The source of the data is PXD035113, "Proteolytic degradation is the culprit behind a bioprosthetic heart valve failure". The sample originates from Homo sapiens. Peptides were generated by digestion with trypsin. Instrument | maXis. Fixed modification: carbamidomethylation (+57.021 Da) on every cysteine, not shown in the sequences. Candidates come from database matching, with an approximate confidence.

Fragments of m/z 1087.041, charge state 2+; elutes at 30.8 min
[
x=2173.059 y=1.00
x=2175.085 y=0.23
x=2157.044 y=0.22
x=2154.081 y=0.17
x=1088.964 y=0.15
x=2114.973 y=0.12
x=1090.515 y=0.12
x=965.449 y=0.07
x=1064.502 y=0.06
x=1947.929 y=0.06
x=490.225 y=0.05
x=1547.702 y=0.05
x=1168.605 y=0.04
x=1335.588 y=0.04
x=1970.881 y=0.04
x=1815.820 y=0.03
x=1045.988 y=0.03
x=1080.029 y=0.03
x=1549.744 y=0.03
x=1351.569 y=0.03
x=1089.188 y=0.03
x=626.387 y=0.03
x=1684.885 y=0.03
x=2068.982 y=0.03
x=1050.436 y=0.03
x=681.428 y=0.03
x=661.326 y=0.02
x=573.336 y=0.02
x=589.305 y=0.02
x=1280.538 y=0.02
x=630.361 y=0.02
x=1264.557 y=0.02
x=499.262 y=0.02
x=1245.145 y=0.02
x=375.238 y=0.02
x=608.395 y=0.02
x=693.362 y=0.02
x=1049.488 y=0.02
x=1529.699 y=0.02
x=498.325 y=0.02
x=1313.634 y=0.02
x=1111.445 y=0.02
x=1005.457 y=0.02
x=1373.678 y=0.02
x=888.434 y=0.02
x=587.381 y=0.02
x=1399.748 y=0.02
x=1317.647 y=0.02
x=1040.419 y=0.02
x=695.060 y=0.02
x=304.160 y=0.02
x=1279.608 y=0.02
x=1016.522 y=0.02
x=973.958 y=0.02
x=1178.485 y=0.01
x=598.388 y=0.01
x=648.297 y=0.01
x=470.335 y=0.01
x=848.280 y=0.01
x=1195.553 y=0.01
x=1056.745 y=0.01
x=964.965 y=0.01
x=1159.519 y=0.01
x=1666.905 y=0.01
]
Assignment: ILLQGTPVAQM[+15.9949]TEDAVDAER
Posterior probability: 0.35
Precursor neutral mass: 2172.067 Da
Interpreted peaks: 304.160 = y2, 490.225 = y4, 1005.457 = y9, 1280.538 = y11, 1351.569 = y12, 1547.702 = y14, 973.958 = y18^2+, 626.387 = b6, 1529.699 = y14-18, 1815.820 = y17-18, 964.965 = y18-18^2+, 965.449 = y18-17^2+, 598.388 = a6